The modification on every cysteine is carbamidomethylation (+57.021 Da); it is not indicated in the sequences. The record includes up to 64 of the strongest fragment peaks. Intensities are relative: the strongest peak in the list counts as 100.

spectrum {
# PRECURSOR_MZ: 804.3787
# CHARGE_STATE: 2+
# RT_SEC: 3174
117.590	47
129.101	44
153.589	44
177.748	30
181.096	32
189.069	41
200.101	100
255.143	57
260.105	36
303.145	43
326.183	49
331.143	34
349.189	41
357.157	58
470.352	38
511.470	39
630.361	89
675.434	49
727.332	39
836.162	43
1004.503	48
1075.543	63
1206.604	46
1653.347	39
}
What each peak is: 349.189 = y3, 630.361 = y6, 1004.503 = y10, 1075.543 = y11, 200.101 = b3, 331.143 = b4, 129.101 = y1-H2O, 303.145 = a4, 260.105 = AGM internal
Call: AAGMAMAADTSPAIMAK
Match confidence: 90%
Alternative assignments: -
Chemical formula: C66H114N18O22S3 | Calculated monoisotopic mass: 1606.7517 Da | Mass error: -5.5 ppm | Matched intensity: 43% | Backbone bonds with an ion: 6 of 16 | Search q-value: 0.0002 | Observed mass: 1606.743 Da | Order taken from the database: A1-G3, A5-M6, A8-S11, P12-I14, M15-K17

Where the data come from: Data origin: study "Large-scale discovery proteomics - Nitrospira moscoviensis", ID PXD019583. organism=Nitrospira moscoviensis. Sample conditions: run type: fraction series; strain: M-1; genome: NZ_CP011801.1; material: cells; medium: NOB mineral salts medium with nitrite; setting: membrane bioreactor, steady state; extract: soluble protein fraction, high pH reversed-phase fractionated; fraction: high pH fraction 5. Proteolytic enzyme: trypsin. The data come from Q Exactive.